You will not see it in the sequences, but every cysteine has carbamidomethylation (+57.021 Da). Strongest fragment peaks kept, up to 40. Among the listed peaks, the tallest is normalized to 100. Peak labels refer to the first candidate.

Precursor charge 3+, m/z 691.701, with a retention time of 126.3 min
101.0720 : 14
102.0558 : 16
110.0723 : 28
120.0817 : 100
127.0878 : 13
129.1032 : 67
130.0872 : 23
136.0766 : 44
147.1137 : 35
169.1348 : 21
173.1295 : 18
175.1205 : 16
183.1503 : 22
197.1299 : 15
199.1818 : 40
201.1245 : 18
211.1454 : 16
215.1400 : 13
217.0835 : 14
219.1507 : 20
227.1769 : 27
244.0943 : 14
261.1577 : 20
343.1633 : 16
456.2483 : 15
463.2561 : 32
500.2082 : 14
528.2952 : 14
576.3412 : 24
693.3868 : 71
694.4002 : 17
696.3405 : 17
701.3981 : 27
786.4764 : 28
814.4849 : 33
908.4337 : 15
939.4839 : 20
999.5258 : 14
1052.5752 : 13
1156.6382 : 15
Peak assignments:
  147.1137 y1 +K
  261.1577 y2 +N
  463.2561 y4 +TT
  576.3412 y5 +L
  939.4839 y8 +SEF
  1052.5752 y9 +L
  211.1454 b2 +IP
  908.4337 b8
  129.1032 y1-18
  130.0872 y1-17
  183.1503 a2
  102.0558 imm. E
  110.0723 imm. H
  120.0817 imm. F
Possible peptides:
- IPEVAHCTILSEFLTTNK (90%)
Explained intensity: 43%
Bond coverage: 8 of 17
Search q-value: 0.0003
Source protein: PX domain-containing protein (CAALFM_C603330CA, A0A1D8PQ52)
Protein's organism: Candida albicans
Order not fixed by the main ion series: I1-P2, E3-T8, S11-F13
Apparently also in the isolation window: LLNDIIAGDIIGR (2+, m/z 691.91): y1 175.1205, b2 227.1769, b4 456.2483, y7 701.3981, y8 814.4849, y11 1156.6382

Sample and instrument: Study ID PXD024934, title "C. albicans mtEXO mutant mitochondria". The biological material was derived from Candida albicans. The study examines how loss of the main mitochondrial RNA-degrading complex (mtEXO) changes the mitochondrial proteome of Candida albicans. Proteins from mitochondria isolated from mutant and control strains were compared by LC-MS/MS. Sample details: material: isolated mitochondria; extract: FASP trypsin digest. Enzymatic digestion was performed using trypsin. Tandem mass spectra were obtained on LTQ Orbitrap Elite by means of HCD fragmentation.